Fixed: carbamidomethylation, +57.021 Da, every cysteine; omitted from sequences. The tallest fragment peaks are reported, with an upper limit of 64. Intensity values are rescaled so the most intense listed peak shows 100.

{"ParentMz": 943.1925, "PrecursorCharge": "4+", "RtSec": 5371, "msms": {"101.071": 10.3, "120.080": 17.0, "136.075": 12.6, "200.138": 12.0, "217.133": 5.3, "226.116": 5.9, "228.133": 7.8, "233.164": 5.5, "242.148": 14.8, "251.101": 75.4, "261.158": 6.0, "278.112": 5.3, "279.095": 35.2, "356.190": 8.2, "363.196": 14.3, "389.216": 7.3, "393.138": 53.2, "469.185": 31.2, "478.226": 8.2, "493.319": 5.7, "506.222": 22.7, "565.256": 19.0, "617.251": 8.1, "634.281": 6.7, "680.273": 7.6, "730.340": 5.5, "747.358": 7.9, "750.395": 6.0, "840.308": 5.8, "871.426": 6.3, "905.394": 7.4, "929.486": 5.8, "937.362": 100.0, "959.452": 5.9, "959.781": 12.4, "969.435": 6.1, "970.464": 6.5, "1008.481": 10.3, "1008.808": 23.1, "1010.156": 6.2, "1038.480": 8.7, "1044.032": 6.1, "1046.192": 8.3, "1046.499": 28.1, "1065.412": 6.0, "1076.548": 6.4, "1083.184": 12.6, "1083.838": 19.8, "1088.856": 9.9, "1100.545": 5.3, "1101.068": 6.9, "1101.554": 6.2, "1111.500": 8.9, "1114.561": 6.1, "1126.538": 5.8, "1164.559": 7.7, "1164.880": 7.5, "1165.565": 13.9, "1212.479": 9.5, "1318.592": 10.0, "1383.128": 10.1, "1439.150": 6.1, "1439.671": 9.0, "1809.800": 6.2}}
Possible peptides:
#1 DYNLQLFLQENAVFHKPQPFQFQPCDSDTSR: 99%
Mods: only the fixed ones
Precursor error: -5.9 ppm
Share of listed intensity explained: 75%
From protein: F-BAR and double SH3 domains protein 2 (FCHSD2, O94868)
Location: 280-310
Residues the ladder does not order: D1-Y2, L8-V13, F14-H15, P17-Q21, T29-R31
Matched peaks: {"y3": 363.196, "y4": 478.226, "y5": 565.256, "y6": 680.273, "y7": 840.308, "y8": 937.362, "y8 2+": 469.185, "y9": 1065.412, "y10": 1212.479, "y15": 1809.800, "y15 2+": 905.394, "y16 2+": 969.435, "y18 2+": 1111.500, "y24 3+": 959.452, "y25 3+": 1008.481, "y27 3+": 1088.856, "y28 3+": 1126.538, "y29 3+": 1164.559, "b2": 279.095, "b3": 393.138, "b4": 506.222, "b5": 634.281, "b6": 747.358, "b5-NH3": 617.251, "b6-NH3": 730.340, "a2": 251.101, "internal-NL-CO": 200.138, "internal-PQ": 226.116, "internal-NL": 228.133, "internal-LF-CO": 233.164, "internal-LQ": 242.148, "internal-LF": 261.158, "internal-YN": 278.112, "internal-NLQ": 356.190, "internal-QLF": 389.216, "Imm-Q": 101.071, "Imm-F": 120.080, "Imm-Y": 136.075, "y24 3+ isotope": 959.781, "y25 3+ isotope": 1008.808}

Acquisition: The origin of the sample is Homo sapiens. Sample details: extract: whole proteome; method: triplex SILAC (light/medium/heavy), basic reversed-phase fractionation, Q Exactive; silac mix: light lenalidomide 1 uM, medium lenalidomide 10 uM, heavy DMSO; fraction: 23. Proteins were cut into peptides with trypsin. Fragmented by HCD.